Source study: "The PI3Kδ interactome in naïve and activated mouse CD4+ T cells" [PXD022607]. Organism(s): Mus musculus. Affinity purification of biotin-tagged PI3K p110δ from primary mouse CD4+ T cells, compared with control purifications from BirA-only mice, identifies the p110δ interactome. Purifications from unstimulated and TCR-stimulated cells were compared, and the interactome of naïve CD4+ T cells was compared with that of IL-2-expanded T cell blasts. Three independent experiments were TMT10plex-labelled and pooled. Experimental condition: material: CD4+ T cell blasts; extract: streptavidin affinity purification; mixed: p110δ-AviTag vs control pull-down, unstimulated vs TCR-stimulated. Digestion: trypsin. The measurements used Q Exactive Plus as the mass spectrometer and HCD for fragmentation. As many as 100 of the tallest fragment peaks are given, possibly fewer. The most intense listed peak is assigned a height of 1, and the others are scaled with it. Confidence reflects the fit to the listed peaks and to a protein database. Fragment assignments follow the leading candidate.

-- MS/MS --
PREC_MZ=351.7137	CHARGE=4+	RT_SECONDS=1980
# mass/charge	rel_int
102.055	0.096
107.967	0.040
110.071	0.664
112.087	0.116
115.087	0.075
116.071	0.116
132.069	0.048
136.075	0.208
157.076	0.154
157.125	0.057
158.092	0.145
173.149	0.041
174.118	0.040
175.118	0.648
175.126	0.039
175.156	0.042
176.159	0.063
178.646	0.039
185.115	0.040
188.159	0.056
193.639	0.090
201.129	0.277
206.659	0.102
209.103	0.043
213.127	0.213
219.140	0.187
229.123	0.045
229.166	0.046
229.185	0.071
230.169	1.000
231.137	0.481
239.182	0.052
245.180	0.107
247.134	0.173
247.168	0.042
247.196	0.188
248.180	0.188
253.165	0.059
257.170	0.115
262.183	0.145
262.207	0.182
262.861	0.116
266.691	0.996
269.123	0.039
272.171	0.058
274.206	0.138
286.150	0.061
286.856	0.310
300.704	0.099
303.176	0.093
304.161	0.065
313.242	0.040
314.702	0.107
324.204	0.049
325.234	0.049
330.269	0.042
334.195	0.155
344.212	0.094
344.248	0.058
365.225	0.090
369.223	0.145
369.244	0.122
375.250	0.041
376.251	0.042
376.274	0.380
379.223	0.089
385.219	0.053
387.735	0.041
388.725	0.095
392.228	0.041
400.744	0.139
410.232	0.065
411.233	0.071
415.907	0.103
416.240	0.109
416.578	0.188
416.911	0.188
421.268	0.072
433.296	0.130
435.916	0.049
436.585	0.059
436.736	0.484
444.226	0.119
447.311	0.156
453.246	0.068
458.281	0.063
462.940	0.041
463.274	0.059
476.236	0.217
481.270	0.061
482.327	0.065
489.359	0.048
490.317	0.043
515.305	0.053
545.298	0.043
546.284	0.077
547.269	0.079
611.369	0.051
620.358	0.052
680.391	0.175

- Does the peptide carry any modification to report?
  Yes, record a TMT 6/10/11-plex tag on the N-terminus and a TMT 6/10/11-plex tag on K6.

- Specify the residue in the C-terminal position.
  Arginine, i.e. R.

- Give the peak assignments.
  175.12 → y1
266.69 → y2 2+
324.20 → y3 2+
388.73 → y4 2+
453.25 → y5 2+
193.64 → b1 2+
314.70 → b3 2+
379.22 → b4 2+
436.74 → b5 2+
158.09 → y1-NH3
482.33 → b2-NH3
611.37 → b3-NH3
102.06 → Imm-E
112.09 → Imm-R-NH3
230.17 → cleaved tag

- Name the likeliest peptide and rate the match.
  [+229.1629]-RLEEDK[+229.1629]R [firm, 99%]

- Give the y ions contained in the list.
  y1, y2, y3, y4 and y5.

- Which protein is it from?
  Regulator of nonsense transcripts 2 (Upf2, A2AT37), residues 59 to 65.